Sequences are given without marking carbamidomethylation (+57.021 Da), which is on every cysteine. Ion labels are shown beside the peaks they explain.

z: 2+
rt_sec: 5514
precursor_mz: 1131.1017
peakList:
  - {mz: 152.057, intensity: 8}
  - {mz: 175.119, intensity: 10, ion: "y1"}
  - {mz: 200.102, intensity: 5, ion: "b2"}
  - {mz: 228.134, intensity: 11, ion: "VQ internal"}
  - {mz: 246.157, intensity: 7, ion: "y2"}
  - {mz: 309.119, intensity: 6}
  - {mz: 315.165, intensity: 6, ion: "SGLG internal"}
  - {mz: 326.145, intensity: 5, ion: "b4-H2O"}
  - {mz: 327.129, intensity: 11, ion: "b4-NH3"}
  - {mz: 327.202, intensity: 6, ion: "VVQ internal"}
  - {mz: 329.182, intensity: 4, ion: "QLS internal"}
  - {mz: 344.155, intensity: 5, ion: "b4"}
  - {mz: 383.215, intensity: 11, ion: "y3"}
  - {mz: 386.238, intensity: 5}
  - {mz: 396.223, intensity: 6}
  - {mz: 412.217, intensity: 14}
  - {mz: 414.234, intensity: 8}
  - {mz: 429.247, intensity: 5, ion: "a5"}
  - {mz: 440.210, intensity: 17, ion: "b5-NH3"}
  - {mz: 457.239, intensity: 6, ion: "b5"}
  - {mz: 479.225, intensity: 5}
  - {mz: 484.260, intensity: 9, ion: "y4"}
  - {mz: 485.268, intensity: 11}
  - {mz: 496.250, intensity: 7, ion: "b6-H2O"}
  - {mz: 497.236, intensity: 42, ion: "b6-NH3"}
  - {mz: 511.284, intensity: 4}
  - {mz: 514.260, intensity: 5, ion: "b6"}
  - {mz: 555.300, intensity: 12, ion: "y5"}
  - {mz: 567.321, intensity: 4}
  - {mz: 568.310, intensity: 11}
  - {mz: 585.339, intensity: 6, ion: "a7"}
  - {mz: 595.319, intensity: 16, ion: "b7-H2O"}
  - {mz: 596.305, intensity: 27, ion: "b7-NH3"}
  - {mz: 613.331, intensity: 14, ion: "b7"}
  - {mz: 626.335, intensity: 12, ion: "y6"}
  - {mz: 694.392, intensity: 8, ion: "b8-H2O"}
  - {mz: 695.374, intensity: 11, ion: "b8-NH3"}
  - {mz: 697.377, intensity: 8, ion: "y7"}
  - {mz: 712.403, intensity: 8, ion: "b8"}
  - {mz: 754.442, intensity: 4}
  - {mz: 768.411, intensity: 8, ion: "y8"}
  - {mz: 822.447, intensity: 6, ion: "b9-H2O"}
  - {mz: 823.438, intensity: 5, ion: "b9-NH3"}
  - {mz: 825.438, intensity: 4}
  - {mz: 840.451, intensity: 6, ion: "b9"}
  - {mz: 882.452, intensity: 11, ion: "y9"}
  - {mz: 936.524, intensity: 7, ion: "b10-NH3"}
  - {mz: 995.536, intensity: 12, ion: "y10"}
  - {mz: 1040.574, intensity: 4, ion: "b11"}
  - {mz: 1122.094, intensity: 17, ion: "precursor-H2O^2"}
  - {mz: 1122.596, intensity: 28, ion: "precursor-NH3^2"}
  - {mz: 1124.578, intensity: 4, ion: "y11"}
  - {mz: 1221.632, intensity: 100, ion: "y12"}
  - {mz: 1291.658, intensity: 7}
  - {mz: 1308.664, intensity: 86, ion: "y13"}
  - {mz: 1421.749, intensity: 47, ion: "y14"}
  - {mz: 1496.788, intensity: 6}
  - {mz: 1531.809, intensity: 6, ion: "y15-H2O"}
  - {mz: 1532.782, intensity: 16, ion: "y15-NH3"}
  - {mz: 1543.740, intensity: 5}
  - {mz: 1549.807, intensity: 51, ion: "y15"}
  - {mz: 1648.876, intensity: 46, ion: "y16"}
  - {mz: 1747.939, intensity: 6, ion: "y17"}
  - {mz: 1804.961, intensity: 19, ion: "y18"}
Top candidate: QASGLGVVQLSPELNAAAATHAR (confident)
Modified residues: none; Elemental formula: C96H161N31O32; Calculated monoisotopic mass: 2260.1924 Da; Error: -1.6 ppm; Bond coverage: 20 of 22; Organism: Ruegeria pomeroyi; Observed mass: 2260.189 Da

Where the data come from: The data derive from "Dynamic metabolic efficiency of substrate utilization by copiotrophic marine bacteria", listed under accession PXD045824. Organisms in this study: Alteromonas macleodii and Ruegeria pomeroyi DSS-3. Sample conditions: strain: DSS-3; material: cells; medium: glucose + acetate. Enzyme used for proteolysis: trypsin. The mass spectrometer used for acquisition was Orbitrap Fusion.